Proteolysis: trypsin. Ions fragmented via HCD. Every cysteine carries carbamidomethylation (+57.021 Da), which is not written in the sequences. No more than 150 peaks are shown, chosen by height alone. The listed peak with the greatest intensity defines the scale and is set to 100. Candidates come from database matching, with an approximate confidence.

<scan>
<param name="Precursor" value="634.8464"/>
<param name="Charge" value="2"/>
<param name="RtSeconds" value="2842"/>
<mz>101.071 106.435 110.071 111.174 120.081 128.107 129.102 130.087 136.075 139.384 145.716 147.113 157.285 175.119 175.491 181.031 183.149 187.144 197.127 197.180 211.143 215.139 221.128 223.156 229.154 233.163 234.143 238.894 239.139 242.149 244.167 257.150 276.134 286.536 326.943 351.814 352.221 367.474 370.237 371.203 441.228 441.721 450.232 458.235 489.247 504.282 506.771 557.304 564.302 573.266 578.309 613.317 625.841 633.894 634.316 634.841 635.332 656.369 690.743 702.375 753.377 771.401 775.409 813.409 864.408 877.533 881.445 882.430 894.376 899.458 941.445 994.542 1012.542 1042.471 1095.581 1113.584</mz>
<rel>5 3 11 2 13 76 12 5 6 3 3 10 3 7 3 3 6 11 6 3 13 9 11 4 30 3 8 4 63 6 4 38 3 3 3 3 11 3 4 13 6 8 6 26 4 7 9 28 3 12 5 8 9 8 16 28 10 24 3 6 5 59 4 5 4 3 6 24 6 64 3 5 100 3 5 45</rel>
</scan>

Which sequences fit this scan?
(ac)-ITLQDVVSHSK (99%)

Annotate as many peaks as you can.
101.071 -> immonium Q; 110.071 -> immonium H; 128.107 -> a(1); 129.102 -> y(1)-H2O; 130.087 -> y(1)-NH3; 147.113 -> y(1); 187.144 -> int TL-CO; 197.127 -> int TL-H2O; 215.139 -> int TL; 229.154 -> a(2); 234.143 -> y(2); 239.139 -> b(2)-H2O; 242.149 -> int LQ; 257.150 -> b(2); 352.221 -> b(3)-H2O; 370.237 -> b(3); 371.203 -> y(3); 441.228 -> y(8)-H2O(2+); 441.721 -> y(8)-NH3(2+); 450.232 -> y(8)(2+); 458.235 -> y(4); 506.771 -> y(9)(2+); 557.304 -> y(5); 613.317 -> b(5); 625.841 -> p-H2O(2+); 634.841 -> p(2+); 656.369 -> y(6); 771.401 -> y(7); 882.430 -> y(8)-NH3; 899.458 -> y(8); 1012.542 -> y(9); 1095.581 -> y(10)-H2O; 1113.584 -> y(10)